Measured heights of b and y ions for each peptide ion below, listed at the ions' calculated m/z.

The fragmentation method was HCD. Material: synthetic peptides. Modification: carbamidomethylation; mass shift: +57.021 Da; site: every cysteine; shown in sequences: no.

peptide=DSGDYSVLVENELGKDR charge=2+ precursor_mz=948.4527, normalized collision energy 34
175.119 / 370 <y(1)>
203.066 / 110 <b(2)>
260.088 / 220 <b(3)>
290.146 / 110 <y(2)>
375.115 / 450 <b(4)>
475.262 / 230 <y(4)>
538.178 / 140 <b(5)>
586.817 / 90 <y(10)(2+)>
588.346 / 280 <y(5)>
625.210 / 140 <b(6)>
717.389 / 110 <y(6)>
831.432 / 290 <y(7)>
837.362 / 90 <b(8)>
960.474 / 659 <y(8)>
1059.543 / 829 <y(9)>
1172.627 / 999 <y(10)>
1271.695 / 310 <y(11)>
1358.727 / 370 <y(12)>
1521.791 / 70 <y(13)>

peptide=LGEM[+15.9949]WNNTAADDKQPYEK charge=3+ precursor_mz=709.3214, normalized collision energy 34
147.113 / 273 <y(1)>
171.113 / 240 <b(2)>
220.113 / 17 <y(3)(2+)>
276.155 / 196 <y(2)>
300.155 / 245 <b(3)>
396.716 / 56 <y(6)(2+)>
439.219 / 84 <y(3)>
447.191 / 161 <b(4)>
454.230 / 51 <y(7)(2+)>
511.743 / 30 <y(8)(2+)>
536.271 / 999 <y(4)>
547.262 / 80 <y(9)(2+)>
582.780 / 55 <y(10)(2+)>
633.304 / 55 <y(11)(2+)>
664.330 / 82 <y(5)>
690.326 / 91 <y(12)(2+)>
747.347 / 146 <y(13)(2+)>
792.425 / 124 <y(6)>
840.387 / 180 <y(14)(2+)>
844.373 / 59 <b(15)(2+)>
861.356 / 59 <b(7)>
907.452 / 153 <y(7)>
913.904 / 40 <y(15)(2+)>
962.404 / 24 <b(8)>
990.426 / 22 <b(17)(2+)>
1006.936 / 47 <y(17)(2+)>
1022.479 / 239 <y(8)>
1093.516 / 401 <y(9)>
1164.553 / 310 <y(10)>
1265.601 / 108 <y(11)>
1379.644 / 69 <y(12)>
1493.687 / 57 <y(13)>

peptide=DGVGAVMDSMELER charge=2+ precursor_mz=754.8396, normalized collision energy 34
173.056 / 93 <b(2)>
175.119 / 264 <y(1)>
272.124 / 136 <b(3)>
304.162 / 55 <y(2)>
329.146 / 60 <b(4)>
400.183 / 212 <b(5)>
417.246 / 91 <y(3)>
499.251 / 32 <b(6)>
546.288 / 43 <y(4)>
677.329 / 50 <y(5)>
764.361 / 507 <y(6)>
879.388 / 474 <y(7)>
1010.428 / 999 <y(8)>
1109.497 / 660 <y(9)>
1180.534 / 215 <y(10)>
1237.555 / 684 <y(11)>

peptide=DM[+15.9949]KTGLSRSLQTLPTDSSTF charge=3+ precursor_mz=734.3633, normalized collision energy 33
166.086 / 999 <y(1)>
263.070 / 240 <b(2)>
267.134 / 839 <y(2)>
354.166 / 50 <y(3)>
391.165 / 90 <b(3)>
492.212 / 80 <b(4)>
549.234 / 20 <b(5)>
617.316 / 210 <b(11)(2+)>
662.318 / 40 <b(6)>
667.840 / 470 <b(12)(2+)>
724.382 / 619 <b(13)(2+)>
754.325 / 150 <y(7)>
772.909 / 50 <b(14)(2+)>
823.433 / 80 <b(15)(2+)>
867.409 / 40 <y(8)>
880.946 / 130 <b(16)(2+)>
905.451 / 40 <b(8)>
924.462 / 60 <b(17)(2+)>
1105.567 / 40 <b(10)>
1233.626 / 30 <b(11)>
1334.673 / 30 <b(12)>
1447.757 / 90 <b(13)>

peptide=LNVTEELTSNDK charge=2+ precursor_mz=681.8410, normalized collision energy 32
147.113 / 30 <y(1)>
228.134 / 999 <b(2)>
262.140 / 50 <y(2)>
327.203 / 100 <b(3)>
376.183 / 100 <y(3)>
428.250 / 40 <b(4)>
463.215 / 210 <y(4)>
564.262 / 290 <y(5)>
677.346 / 180 <y(6)>
686.336 / 20 <b(6)>
806.389 / 230 <y(7)>
935.432 / 360 <y(8)>
1036.479 / 709 <y(9)>
1135.548 / 310 <y(10)>
1249.591 / 80 <y(11)>

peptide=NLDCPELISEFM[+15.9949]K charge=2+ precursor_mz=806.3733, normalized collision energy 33
147.113 / 157 <y(1)>
228.134 / 999 <b(2)>
294.148 / 211 <y(2)>
343.161 / 455 <b(3)>
441.217 / 265 <y(3)>
555.281 / 169 <y(9)(2+)>
570.259 / 125 <y(4)>
657.291 / 707 <y(5)>
770.375 / 342 <y(6)>
883.459 / 227 <y(7)>
1012.502 / 125 <y(8)>
1109.555 / 817 <y(9)>

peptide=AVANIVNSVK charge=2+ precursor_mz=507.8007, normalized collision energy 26
147.113 / 40 <y(1)>
171.113 / 380 <b(2)>
242.150 / 90 <b(3)>
246.181 / 10 <y(2)>
333.213 / 30 <y(3)>
356.193 / 60 <b(4)>
387.229 / 10 <y(7)(2+)>
422.748 / 40 <y(8)(2+)>
447.256 / 120 <y(4)>
469.277 / 40 <b(5)>
472.282 / 40 <y(9)(2+)>
546.325 / 320 <y(5)>
659.409 / 160 <y(6)>
773.452 / 300 <y(7)>
844.489 / 999 <y(8)>

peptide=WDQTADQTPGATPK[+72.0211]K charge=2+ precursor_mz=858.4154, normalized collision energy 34
147.113 / 70 <y(1)>
302.114 / 178 <b(2)>
347.229 / 149 <y(2)>
385.724 / 14 <y(7)(2+)>
430.172 / 105 <b(3)>
444.282 / 999 <y(3)>
531.220 / 53 <b(4)>
545.329 / 211 <y(4)>
616.366 / 27 <y(5)>
673.388 / 63 <y(6)>
717.284 / 32 <b(6)>
770.441 / 805 <y(7)>
871.488 / 221 <y(8)>
946.390 / 27 <b(8)>
999.547 / 83 <y(9)>
1114.574 / 199 <y(10)>
1185.611 / 221 <y(11)>
1286.659 / 140 <y(12)>
1414.717 / 27 <y(13)>
1529.744 / 36 <y(14)>